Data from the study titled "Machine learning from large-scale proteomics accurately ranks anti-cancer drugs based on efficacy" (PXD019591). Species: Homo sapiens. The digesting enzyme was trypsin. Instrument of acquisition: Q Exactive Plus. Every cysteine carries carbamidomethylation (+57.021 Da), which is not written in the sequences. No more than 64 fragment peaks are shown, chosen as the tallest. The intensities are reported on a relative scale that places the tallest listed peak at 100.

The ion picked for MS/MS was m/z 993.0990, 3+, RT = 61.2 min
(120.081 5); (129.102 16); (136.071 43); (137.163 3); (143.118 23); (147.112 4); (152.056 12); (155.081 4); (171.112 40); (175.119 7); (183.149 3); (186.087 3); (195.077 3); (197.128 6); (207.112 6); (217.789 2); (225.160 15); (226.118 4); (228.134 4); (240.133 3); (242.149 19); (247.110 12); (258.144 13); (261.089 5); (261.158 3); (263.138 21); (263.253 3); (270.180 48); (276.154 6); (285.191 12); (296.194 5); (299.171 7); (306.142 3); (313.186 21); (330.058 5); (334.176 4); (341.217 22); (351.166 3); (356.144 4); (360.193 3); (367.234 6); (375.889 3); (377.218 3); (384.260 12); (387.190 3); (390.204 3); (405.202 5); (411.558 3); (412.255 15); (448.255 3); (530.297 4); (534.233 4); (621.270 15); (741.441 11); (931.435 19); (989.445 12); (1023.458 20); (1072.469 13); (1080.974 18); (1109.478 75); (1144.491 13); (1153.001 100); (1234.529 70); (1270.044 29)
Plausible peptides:
1. GLVAAYSGDS[Phospho]DNEEELVERLESEEEK | near certain
PTMs: phosphorylation on S10; Formula: C120H190N31O55P; Theoretical neutral mass: 2976.2761 Da; Mass error: -0.3 ppm; Explained intensity: 66%; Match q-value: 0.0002; Source protein: RNA-binding protein 5 (RBM5, P52756); Location: 615-640; Observed mass: 2976.275 Da; Stretches of unproven order: G1-L2, Y6-D11, N12-E21
Fragment assignments: {"129.102": "y1-H2O", "143.118": "a2", "147.112": "y1", "171.112": "b2", "242.149": "internal VAA", "258.144": "y2-H2O", "270.180": "b3", "276.154": "y2", "306.142": "internal AAY", "341.217": "b4", "384.260": "a5", "387.190": "y3-H2O", "405.202": "y3", "412.255": "b5", "534.233": "y4", "621.270": "y5", "931.435": "y15 2+", "1023.458": "y17-H3PO4 2+", "1080.974": "y18-H3PO4 2+", "1109.478": "y19-H3PO4 2+", "1153.001": "y20-H3PO4 2+", "1234.529": "y21-H3PO4 2+", "1270.044": "y22-H3PO4 2+"}